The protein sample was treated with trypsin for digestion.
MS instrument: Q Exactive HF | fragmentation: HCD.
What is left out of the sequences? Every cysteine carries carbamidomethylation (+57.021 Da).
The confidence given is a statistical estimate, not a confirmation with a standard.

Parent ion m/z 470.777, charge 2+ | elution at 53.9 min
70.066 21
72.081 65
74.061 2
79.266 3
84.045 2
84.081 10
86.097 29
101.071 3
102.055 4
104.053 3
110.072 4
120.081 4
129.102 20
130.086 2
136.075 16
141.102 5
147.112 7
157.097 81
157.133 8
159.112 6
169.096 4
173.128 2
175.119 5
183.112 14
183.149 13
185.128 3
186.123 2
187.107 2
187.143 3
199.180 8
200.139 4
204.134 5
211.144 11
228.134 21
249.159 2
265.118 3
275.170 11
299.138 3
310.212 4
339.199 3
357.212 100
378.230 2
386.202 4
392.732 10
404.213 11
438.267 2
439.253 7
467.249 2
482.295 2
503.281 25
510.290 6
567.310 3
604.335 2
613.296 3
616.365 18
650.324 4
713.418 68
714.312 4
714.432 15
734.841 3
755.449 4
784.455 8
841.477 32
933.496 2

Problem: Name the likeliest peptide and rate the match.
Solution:
1) VGAPLVEAGK (0.99)

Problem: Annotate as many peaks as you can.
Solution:
70.066 → imm(P)
72.081 → imm(V)
84.045 → imm(E-H2O)
84.081 → imm(K-NH3)
86.097 → imm(L/I)
102.055 → imm(E)
129.102 → a2
130.086 → y1-NH3
141.102 → int AP-CO
147.112 → y1
157.097 → b2
169.096 → int AP
183.149 → int PL-CO
186.123 → y2-H2O
187.107 → y2-NH3
200.139 → a3
204.134 → y2
211.144 → int PL
228.134 → b3
275.170 → y3
310.212 → int PLV
339.199 → int GAPL
357.212 → y7^2+
386.202 → y4-H2O
392.732 → y8^2+
404.213 → y4
438.267 → b5
439.253 → int PLVE
503.281 → y5
510.290 → int PLVEA
567.310 → int PLVEAG
616.365 → y6
713.418 → y7
784.455 → y8
841.477 → y9

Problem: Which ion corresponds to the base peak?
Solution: The peak at m/z 357.212 belongs to y7^2+, i.e. the last 7 residues (PLVEAGK), charge 2+.

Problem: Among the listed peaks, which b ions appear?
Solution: b2, b3 and b5.